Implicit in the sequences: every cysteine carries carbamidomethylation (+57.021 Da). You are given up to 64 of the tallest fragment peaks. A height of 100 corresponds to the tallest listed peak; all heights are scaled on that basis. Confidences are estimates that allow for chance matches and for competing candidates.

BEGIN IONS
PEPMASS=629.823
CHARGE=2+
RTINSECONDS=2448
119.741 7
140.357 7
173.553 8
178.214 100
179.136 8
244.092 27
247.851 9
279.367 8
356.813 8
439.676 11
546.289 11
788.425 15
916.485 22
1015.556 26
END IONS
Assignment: DQVQK[+114.0429]LEER
Probability correct: 0.99
Other candidates: none found
Modified residues: a diglycine remnant of ubiquitin on K5
Elemental formula: C51H87N17O20
Theoretical neutral mass: 1257.6313 Da
Matched intensity: 38%
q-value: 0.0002
Protein: Centrosome-associated protein CEP250 (CEP250, Q9BV73)
Location: 1264-1272
Species: Homo sapiens
Ion assignments: 244.092 b2; 546.289 y4; 788.425 y5; 916.485 y6; 1015.556 y7

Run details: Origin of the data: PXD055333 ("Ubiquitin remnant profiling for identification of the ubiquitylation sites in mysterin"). Organism: Homo sapiens. Sample conditions: strain: HEK293T; material: cells; extract: K-ε-GG ubiquitin remnant peptide enrichment. Cleaved with trypsin. Instrument: Orbitrap Fusion Lumos, HCD.